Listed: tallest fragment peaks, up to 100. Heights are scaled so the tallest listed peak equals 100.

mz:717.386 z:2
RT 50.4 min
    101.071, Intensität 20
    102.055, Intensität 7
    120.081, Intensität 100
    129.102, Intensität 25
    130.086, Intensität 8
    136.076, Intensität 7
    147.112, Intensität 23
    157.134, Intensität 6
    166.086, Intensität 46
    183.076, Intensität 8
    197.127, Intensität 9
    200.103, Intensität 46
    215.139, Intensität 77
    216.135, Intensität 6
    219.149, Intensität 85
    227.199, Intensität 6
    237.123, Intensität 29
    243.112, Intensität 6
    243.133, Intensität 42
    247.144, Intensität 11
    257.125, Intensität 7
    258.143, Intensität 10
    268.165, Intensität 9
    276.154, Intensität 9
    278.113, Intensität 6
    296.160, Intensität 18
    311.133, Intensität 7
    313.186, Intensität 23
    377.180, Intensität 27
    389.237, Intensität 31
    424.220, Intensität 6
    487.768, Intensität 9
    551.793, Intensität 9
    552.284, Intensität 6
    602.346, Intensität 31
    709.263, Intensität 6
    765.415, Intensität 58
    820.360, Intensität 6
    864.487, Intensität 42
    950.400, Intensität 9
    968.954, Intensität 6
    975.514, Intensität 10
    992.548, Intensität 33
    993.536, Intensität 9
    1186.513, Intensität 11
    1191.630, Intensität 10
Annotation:
y(1) +K: 147.112
y(2) +E: 276.154
y(3) +L: 389.237
y(5) +NV: 602.346
y(6) +Y: 765.415
y(7) +V: 864.487
y(8) +Q: 992.548
y(10) +AQ: 1191.630
b(2) +EL: 243.133
y(1)-H2O: 129.102
y(1)-NH3: 130.086
y(2)-H2O: 258.143
y(8)-NH3: 975.514
y(8)-H2O(2+): 487.768
y(9)-H2O(2+): 551.793
b(3)-H2O: 296.160
b(4)-H2O: 424.220
b(5)-H2O: 552.284
a(1): 102.055
a(2): 215.139
int. AQ: 200.103
int. QQ: 257.125
int. YN: 278.113
int. LAQ: 313.186
int. VYN: 377.180
imm Q: 101.071
imm Y: 136.076
Call: ELAQQVYNVLEK (almost certain)
Formula: C64H104N16O21
Calculated monoisotopic mass: 1432.7562 Da
Explained intensity: 62%
Backbone bonds with an ion: 8 of 11
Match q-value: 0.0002
Protein's organism: Saccharomyces cerevisiae
Precursor neutral mass: 1432.757 Da
Order not shown by the fragments: E1-L2, A3-Q4, N8-V9

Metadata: The sample was sourced from Saccharomyces cerevisiae. Recorded for this sample: strain: BY4741; material: cells; genotype: ARD1-protein A tagged; treatment: bait Ard1p (NatA); extract: IgG affinity purification of translating ribosomes (sel-TRAP). Proteins were proteolysed with trypsin. Fragment spectra were generated by HCD and measured on Q Exactive.